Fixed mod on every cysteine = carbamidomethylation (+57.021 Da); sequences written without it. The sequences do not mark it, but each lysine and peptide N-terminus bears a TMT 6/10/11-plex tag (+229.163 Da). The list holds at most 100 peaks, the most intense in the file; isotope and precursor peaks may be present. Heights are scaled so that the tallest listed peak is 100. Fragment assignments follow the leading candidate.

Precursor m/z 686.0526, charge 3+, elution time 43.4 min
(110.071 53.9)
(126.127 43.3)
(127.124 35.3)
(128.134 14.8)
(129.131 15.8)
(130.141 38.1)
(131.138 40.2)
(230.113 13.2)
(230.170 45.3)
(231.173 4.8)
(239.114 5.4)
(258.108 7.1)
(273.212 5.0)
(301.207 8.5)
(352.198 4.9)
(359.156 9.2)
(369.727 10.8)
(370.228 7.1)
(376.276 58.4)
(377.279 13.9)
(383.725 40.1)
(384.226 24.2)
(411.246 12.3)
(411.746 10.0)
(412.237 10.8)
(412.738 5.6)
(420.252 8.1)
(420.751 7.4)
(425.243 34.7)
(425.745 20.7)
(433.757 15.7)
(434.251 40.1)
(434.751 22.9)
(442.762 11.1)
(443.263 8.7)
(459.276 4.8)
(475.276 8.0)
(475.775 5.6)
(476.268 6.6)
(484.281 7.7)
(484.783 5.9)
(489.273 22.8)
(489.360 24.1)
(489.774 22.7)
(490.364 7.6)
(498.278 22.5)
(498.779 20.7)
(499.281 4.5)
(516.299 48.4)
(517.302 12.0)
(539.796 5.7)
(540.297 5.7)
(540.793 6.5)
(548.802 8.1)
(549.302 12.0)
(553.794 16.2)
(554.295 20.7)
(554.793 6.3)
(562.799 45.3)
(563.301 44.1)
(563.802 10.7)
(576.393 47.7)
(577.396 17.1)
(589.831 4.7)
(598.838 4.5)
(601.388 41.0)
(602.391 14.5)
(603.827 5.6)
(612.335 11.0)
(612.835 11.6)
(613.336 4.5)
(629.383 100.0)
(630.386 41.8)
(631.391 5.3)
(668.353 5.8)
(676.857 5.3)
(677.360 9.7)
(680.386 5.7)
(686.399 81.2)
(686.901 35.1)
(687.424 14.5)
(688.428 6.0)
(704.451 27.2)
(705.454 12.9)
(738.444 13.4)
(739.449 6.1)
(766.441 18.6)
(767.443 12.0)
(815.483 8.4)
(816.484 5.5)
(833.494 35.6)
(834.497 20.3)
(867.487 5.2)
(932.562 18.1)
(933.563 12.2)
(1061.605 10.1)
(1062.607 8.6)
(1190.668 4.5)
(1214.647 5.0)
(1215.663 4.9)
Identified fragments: 376.276 [y1 +K], 489.360 [y2 +L], 576.393 [y3 +S], 704.451 [y4 +Q], 833.494 [y5 +E], 932.562 [y6 +V], 1061.605 [y7 +E], 301.207 [b1 +A], 459.276 [b3 +TG], 516.299 [b4 +G], 629.383 [b5 +L], 766.441 [b6 +H], 383.725 [b6 2+], 867.487 [b7 +T], 434.251 [b7 2+], 498.278 [b8 2+ +Q], 562.799 [b9 2+ +E], 612.335 [b10 2+ +V], 676.857 [b11 2+ +E], 815.483 [y5-H2O], 425.243 [b7-H2O 2+], 489.273 [b8-H2O 2+], 553.794 [b9-H2O 2+], 273.212 [a1], 601.388 [a5], 738.444 [a6], 230.113 [internal TQ], 239.114 [internal HT], 258.108 [internal QE], 352.198 [internal LHT], 359.156 [internal TQE], 110.071 [Imm-H], 230.170 [tag ion], 126.127 [reporter ion], 127.124 [reporter ion], 128.134 [reporter ion], 129.131 [reporter ion], 130.141 [reporter ion], 131.138 [reporter ion], 231.173 [tag ion iso1], 377.279 [y1 iso1], 384.226 [b6 2+ iso1], 425.745 [b7-H2O 2+ iso1], 434.751 [b7 2+ iso1], 489.774 [b8-H2O 2+ iso1], 490.364 [y2 iso1], 498.779 [b8 2+ iso1], 499.281 [b8 2+ iso2], 517.302 [b4 iso1], 554.295 [b9-H2O 2+ iso1], 554.793 [b9-H2O 2+ iso2], 563.301 [b9 2+ iso1], 563.802 [b9 2+ iso2], 577.396 [y3 iso1], 602.391 [a5 iso1], 612.835 [b10 2+ iso1], 613.336 [b10 2+ iso2], 630.386 [b5 iso1], 631.391 [b5 iso2], 705.454 [y4 iso1], 739.449 [a6 iso1], 767.443 [b6 iso1], 816.484 [y5-H2O iso1], 834.497 [y5 iso1], 933.563 [y6 iso1], 1062.607 [y7 iso1]
Likeliest peptide: ATGGLHTQEVEQSLK, 0.99
Elemental formula: C83[13C]8H152N22[15N]2O29 | Theoretical neutral mass: 2055.1366 Da | Precursor mass error: -0.3 ppm | Share of listed intensity explained: 80% | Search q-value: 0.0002 | Protein: Supervillin (Svil, Q8K4L3) | Neutral mass: 2055.136 Da | Order not shown by the fragments: T2-G3

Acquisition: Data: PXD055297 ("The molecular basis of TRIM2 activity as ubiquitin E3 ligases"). Species in the dataset: Homo sapiens and Mus musculus. Experimental condition: method: TMT isobaric labelling, high pH reversed-phase fractionation, nanoLC-MS/MS DDA; fraction: fraction 10. enzyme=trypsin. Fragmentation method: HCD.